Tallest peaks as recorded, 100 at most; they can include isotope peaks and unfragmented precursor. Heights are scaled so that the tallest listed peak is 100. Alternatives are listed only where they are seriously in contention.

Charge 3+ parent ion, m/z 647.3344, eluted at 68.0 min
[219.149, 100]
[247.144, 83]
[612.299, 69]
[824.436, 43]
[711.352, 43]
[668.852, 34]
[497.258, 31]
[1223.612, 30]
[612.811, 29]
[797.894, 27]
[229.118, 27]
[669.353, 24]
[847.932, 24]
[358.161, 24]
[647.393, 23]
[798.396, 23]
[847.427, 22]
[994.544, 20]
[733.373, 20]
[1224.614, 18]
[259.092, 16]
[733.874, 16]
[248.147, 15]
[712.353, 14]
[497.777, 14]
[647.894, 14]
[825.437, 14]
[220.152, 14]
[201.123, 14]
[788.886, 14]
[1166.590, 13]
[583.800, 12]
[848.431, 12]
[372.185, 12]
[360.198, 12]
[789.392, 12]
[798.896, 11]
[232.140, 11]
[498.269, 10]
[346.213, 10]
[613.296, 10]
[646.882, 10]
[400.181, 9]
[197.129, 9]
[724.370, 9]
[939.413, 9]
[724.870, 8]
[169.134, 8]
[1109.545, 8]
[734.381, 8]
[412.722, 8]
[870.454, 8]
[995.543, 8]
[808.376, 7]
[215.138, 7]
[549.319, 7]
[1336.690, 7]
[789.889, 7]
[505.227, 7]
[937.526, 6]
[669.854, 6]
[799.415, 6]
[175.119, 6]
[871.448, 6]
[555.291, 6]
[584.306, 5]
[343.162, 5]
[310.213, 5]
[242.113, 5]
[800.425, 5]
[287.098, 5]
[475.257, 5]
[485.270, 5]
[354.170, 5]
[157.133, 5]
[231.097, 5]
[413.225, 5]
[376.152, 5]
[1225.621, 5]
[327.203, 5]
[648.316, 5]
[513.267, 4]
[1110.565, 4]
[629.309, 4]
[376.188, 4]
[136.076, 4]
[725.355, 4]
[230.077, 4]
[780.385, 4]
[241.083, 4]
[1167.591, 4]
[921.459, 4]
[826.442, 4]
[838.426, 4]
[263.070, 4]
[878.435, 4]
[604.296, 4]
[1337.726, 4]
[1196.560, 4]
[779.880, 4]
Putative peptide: VFVEELGGDGLLVDHQGR (confident)
Theoretical neutral mass: 1938.9799 Da; Precursor error: +0.7 ppm; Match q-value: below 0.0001; Species: Paracoccus denitrificans; Neutral mass: 1938.981 Da
Matched peaks: 175.12 y1, 201.12 VE-CO internal, 219.15 a2, 220.15 a2 13C, 229.12 VE internal, 230.08 GGD internal, 231.10 EE-CO internal, 232.14 y2, 241.08 EE-H2O internal, 247.14 b2, 248.15 b2 13C, 259.09 EE internal, 287.10 GGDG internal, 343.16 LGGD internal, 346.21 b3, 358.16 VEE internal, 360.20 y3, 376.19 FVE internal, 412.72 y7++, 413.23 y7++ 13C, 475.26 b4, 497.26 y4, 497.78 y9++, 505.23 FVEE internal, 555.29 y10++, 583.80 y11++, 584.31 y11++ 13C, 604.30 b5, 668.85 y13++, 669.35 y13++ 13C, 669.85 y13++ 13C2, 711.35 y6, 712.35 y6 13C, 724.37 y14-H2O++, 724.87 y14-H2O++ 13C, 733.37 y14++, 733.87 y14++ 13C, 734.38 y14++ 13C2, 788.89 y15-H2O++, 789.39 y15-H2O++ 13C, 789.89 y15-H2O++ 13C2, 797.89 y15++, 798.40 y15++ 13C, 798.90 y15++ 13C2, 824.44 y7, 825.44 y7 13C, 826.44 y7 13C2, 838.43 y16-H2O++, 847.43 y16++, 847.93 y16++ 13C, 848.43 y16++ 13C2, 937.53 y8, 994.54 y9, 995.54 y9 13C, 1166.59 y11, 1167.59 y11 13C, 1223.61 y12, 1224.61 y12 13C, 1225.62 y12 13C2, 1336.69 y13

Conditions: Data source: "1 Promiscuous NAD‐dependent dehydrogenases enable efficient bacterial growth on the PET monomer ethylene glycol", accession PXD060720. Origin (species): Paracoccus denitrificans SD1. Sample details: material: cells. The sample was digested using trypsin. The mass spectrometer used was Orbitrap Exploris 480, with HCD as the fragmentation method.